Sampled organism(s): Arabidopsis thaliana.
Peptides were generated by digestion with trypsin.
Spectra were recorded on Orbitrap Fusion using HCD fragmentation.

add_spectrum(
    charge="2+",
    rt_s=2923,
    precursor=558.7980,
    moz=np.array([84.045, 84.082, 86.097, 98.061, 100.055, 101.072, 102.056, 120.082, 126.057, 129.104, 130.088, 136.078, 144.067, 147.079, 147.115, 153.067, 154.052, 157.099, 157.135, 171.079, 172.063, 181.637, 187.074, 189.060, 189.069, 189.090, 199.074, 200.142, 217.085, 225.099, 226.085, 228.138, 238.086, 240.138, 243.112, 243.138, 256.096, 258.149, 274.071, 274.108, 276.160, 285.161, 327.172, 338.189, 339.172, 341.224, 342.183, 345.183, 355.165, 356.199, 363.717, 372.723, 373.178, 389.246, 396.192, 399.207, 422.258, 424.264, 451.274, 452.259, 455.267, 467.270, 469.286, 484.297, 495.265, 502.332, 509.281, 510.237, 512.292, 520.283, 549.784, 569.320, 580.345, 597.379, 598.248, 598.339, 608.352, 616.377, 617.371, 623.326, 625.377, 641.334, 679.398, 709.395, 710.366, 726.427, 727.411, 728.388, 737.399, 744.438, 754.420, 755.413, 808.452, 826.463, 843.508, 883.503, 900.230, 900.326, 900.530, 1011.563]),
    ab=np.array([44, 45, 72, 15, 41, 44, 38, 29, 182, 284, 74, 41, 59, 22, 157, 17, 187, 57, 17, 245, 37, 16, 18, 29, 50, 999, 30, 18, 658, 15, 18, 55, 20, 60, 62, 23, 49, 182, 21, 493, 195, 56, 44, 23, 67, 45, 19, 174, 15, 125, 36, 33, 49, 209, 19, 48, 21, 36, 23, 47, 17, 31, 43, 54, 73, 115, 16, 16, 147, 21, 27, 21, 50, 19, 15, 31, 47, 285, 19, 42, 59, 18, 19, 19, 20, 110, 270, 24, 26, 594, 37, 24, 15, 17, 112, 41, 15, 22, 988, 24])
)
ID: SEGVQNLIEK (very strong, 99%)
Modified residues: none
Precursor mass error: -0.7 ppm
Cleavages seen: 8 of 9
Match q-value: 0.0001
Measured neutral mass: 1115.581 Da
Specificity: one end was not made by the enzyme
Peaks accounted for: 147.115 (y1), 276.160 (y2), 389.246 (y3), 502.332 (y4), 616.377 (y5), 744.438 (y6), 372.723 (y6²⁺), 843.508 (y7), 422.258 (y7²⁺), 900.530 (y8), 217.085 (b2), 274.108 (b3), 373.178 (b4), 129.104 (y1-H2O), 130.088 (y1-NH3), 258.149 (y2-H2O), 726.427 (y6-H2O), 727.411 (y6-NH3), 363.717 (y6-H2O²⁺), 883.503 (y8-NH3), 1011.563 (y9-H2O), 199.074 (b2-H2O), 256.096 (b3-H2O), 355.165 (b4-H2O), 189.090 (a2), 345.183 (a4), 157.099 (int(GV)), 187.074 (int(EG)), 200.142 (int(VQ-CO)), 228.138 (int(VQ)), 243.112 (int(QN)), 243.138 (int(IE)), 285.161 (int(GVQ)), 341.224 (int(NLI)), 342.183 (int(VQN)), 356.199 (int(QNL)), 399.207 (int(GVQN)), 455.267 (int(VQNL)), 469.286 (int(QNLI)), 84.045 (imm(E-H2O)), 84.082 (imm(K-NH3)), 86.097 (imm(L/I)), 101.072 (imm(Q)), 102.056 (imm(E))